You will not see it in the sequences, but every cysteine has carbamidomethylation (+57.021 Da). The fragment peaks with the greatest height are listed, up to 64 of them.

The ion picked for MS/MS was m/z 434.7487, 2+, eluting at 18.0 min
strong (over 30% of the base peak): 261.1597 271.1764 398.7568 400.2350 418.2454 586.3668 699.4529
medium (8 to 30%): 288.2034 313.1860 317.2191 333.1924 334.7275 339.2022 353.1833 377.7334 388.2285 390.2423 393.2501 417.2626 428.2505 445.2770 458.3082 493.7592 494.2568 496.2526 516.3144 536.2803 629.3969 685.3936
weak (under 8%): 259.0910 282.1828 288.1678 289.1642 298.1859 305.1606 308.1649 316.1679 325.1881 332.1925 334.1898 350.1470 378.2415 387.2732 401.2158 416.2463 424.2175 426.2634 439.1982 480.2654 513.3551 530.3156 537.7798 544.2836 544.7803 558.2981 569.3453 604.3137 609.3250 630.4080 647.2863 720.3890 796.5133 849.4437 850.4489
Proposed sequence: (pyro)-QQLAQLGK
Estimated probability: 0.90
Mods: cyclisation to pyroglutamate on the N-terminus
Formula: C38H65N11O12
Monoisotopic mass: 867.4814 Da
Matched intensity: 13%
Measured neutral mass: 867.483 Da
Residues whose order the peaks leave open: Q1-Q2, L6-K8
Matched peaks:
317.2191 y3
445.2770 y4
516.3144 y5
629.3969 y6
353.1833 b3
424.2175 b4
428.2505 y4-NH3
325.1881 a3
Further peaks fit a co-eluting peptide: APLQAIVR (2+, m/z 434.27): b3 282.1828, y3 387.2732, y4 458.3082, y5 586.3668, y6 699.4529

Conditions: The enzyme used for digestion was trypsin. These are HCD spectra acquired on Orbitrap Exploris 480.